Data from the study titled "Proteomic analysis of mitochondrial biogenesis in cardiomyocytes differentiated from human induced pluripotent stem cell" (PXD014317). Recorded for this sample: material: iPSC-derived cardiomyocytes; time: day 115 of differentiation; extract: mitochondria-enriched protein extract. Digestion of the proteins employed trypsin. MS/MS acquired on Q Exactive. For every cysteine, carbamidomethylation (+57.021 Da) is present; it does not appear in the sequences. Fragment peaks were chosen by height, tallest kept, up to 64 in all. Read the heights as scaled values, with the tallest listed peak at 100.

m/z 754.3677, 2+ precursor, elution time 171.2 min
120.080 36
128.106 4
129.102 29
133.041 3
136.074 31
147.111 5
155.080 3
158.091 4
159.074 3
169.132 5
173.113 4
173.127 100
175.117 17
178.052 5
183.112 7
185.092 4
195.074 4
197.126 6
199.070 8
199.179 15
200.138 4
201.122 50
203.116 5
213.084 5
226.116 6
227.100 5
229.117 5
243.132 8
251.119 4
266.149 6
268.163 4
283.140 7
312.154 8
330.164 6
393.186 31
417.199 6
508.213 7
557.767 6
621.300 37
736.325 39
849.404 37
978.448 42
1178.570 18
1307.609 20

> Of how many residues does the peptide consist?
The peptide is 13 residues long.

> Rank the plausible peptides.
TVQ(deam)SLEIDLDSMR
Estimated confidence: 0.99
Alternatives: n/a

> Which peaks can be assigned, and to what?
y1-NH3 158.091, a2 173.127, y1 175.117, b2-H2O 183.112, b2 201.122, internal VQ(deam) 229.117, internal LE 243.132, b3-H2O 312.154, b3 330.164, y3 393.186, b4 417.199, y4 508.213, y5 621.300, y6 736.325, y7 849.404, y8 978.448, y10 1178.570, y11 1307.609

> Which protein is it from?
Keratin, type I cytoskeletal 18 (KRT18, P05783, Homo sapiens), residues 302 to 314.

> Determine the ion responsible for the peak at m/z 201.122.
Ion b2 is the peak at m/z 201.122: the first 2 residues (TV), charge 1+.

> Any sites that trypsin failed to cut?
No.

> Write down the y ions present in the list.
y1, y3, y4, y5, y6, y7, y8, y10 and y11.